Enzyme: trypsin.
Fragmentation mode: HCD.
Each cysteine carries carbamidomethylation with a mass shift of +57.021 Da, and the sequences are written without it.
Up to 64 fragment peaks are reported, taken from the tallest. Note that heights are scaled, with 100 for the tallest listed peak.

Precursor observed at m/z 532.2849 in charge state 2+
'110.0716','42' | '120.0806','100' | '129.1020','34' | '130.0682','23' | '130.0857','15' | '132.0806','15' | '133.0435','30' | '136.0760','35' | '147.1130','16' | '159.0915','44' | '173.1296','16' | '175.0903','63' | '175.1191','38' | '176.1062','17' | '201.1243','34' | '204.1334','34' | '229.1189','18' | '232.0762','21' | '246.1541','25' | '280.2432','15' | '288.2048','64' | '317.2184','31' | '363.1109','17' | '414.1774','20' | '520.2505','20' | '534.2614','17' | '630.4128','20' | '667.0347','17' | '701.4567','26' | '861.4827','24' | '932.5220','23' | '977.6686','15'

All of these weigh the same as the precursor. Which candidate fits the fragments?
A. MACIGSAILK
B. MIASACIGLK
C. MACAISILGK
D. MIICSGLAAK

C, namely MACAISILGK. Matched b and y fragment ions: 5 for A, 3 for B, 8 for C and 2 for D.

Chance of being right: 99%
Peak assignments: y1-18 at 129.1020; y1-17 at 130.0857; immonium C(cam) at 133.0435; y1 at 147.1130; a2 at 175.0903; y2 at 204.1334; y3 at 317.2184; b3 at 363.1109; y6 at 630.4128; y7 at 701.4567; y8 at 861.4827; y9 at 932.5220